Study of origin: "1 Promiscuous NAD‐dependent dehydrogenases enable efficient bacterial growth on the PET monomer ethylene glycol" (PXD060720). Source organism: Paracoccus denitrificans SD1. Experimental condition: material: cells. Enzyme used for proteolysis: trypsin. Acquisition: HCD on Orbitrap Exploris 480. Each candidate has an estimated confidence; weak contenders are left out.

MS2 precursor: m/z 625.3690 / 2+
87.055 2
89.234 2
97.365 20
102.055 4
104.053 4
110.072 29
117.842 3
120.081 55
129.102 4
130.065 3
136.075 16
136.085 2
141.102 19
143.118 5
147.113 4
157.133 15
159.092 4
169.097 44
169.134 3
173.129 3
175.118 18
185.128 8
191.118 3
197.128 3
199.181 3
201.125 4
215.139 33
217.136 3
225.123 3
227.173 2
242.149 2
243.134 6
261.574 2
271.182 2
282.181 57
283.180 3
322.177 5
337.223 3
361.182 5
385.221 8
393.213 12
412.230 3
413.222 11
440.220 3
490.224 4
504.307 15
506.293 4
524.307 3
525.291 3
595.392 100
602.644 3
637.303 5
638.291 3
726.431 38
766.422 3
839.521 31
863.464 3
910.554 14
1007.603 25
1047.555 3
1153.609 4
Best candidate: ELPALMPLPLR [0.99]
Mods: none; Mass error: -2.4 ppm; Matched intensity: 67%; Bonds covered: 6 of 10; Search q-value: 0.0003; Measured neutral mass: 1248.723 Da; Residues the ladder does not order: E1-L2, P7-L10
Interpreted peaks: y5 = 595.392; int(LPA) = 282.181; int(PA) = 169.097; y6 = 726.431; a2 = 215.139; y7 = 839.521; y9 = 1007.603; int(PA-CO) = 141.102; y1 = 175.118; y9^2+ = 504.307; int(AL-CO) = 157.133; y8 = 910.554; b4-H2O = 393.213; int(PALM) = 413.222; int(AL) = 185.128; b2 = 243.134; b3-H2O = 322.177; b5-H2O = 506.293; a1 = 102.055; imm M = 104.053; b2-H2O = 225.123; b5 = 524.307